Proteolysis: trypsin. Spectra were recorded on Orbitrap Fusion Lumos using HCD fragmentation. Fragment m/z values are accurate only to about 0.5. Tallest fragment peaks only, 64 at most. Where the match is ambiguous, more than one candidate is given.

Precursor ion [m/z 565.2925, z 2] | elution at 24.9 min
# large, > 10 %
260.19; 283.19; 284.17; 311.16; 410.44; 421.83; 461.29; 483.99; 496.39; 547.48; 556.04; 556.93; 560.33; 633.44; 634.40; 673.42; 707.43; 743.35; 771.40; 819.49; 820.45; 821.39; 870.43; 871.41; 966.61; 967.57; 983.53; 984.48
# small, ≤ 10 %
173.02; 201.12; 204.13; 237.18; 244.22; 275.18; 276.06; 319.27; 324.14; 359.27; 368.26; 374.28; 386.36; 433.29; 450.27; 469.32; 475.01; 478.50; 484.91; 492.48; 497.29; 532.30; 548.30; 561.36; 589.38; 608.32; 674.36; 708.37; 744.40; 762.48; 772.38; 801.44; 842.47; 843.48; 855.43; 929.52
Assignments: 260.19: y2 | 283.19: a2 | 311.16: b2 | 359.27: y3 | 368.26: b3 | 410.44: y7 2+ | 483.99: y8 2+ | 496.39: y4 | 497.29: b4 | 633.44: y5 | 743.35: a6 | 762.48: y6 | 771.40: b6 | 772.38: b6 isotope | 801.44: y7-H2O | 819.49: y7 | 820.45: y7 isotope | 842.47: a7 | 870.43: b7 | 871.41: b7 isotope | 966.61: y8 | 967.57: y8 isotope | 983.53: b8 | 984.48: b8 isotope
Proposed peptide: YFGEHHVLK
How sure: 0.99
Elemental formula: C54H76N14O13
Theoretical neutral mass: 1128.5716 Da
Explained intensity: 64%
Bonds covered: 8 of 8
Observed mass: 1128.570 Da